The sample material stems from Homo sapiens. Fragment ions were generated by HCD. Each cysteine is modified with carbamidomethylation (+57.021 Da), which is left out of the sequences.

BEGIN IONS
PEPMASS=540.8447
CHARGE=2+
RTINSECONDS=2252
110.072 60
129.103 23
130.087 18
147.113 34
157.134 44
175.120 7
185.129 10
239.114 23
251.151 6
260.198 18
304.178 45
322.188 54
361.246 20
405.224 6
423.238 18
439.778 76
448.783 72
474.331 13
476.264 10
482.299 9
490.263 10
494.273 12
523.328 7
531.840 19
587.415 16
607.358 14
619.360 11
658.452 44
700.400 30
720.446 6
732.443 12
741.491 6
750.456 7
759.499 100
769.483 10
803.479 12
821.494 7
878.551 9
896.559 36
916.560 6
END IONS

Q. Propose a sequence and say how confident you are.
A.
1) AIHTAILTLK (high)

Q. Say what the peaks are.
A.
* 110.072 = imm H
* 129.103 = y(1)-H2O
* 130.087 = y(1)-NH3
* 147.113 = y(1)
* 157.134 = a(2)
* 185.129 = b(2)
* 239.114 = int(HT)
* 251.151 = int(IH)
* 260.198 = y(2)
* 322.188 = b(3)
* 361.246 = y(3)
* 405.224 = b(4)-H2O
* 423.238 = b(4)
* 439.778 = y(8)-H2O++
* 448.783 = y(8)++
* 474.331 = y(4)
* 476.264 = b(5)-H2O
* 494.273 = b(5)
* 531.840 = prec-H2O++
* 587.415 = y(5)
* 607.358 = b(6)
* 658.452 = y(6)
* 720.446 = b(7)
* 741.491 = y(7)-H2O
* 759.499 = y(7)
* 803.479 = b(8)-H2O
* 821.494 = b(8)
* 878.551 = y(8)-H2O
* 896.559 = y(8)
* 916.560 = b(9)-H2O

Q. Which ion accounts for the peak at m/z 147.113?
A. The ion y(1) accounts for m/z 147.113: the last residue (K), charge 1+.